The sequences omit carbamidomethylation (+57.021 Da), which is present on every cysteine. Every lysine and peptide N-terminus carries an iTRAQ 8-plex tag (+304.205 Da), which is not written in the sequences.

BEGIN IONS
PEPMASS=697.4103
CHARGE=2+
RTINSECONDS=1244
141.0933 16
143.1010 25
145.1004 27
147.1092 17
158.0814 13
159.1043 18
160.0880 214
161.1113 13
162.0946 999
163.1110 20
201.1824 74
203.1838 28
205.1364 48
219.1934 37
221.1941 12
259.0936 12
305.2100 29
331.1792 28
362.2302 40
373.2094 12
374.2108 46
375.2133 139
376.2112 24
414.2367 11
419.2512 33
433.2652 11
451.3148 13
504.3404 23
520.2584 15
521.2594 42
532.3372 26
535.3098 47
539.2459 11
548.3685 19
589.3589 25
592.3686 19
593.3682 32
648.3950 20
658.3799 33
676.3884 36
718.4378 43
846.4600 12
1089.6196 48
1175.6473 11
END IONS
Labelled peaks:
y1 +K 451.31
y2 +P 548.37
y4 +P[Oxidation]G 718.44
b1 +G 362.23
b2 +G 419.25
b3 +L 532.34
b4 +G 589.36
b5 +S 676.39
b7 +P[Oxidation]G 846.46
b5-H2O 658.38
a3 504.34
a5 648.40
tag ion 305.21
Possible peptides: {"GGLGSP[Oxidation]GPK": "low"}

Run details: Derived from Homo sapiens. Sample details: material: uterosacral ligament connective tissue. Digested with trypsin. Instrument used: Q Exactive.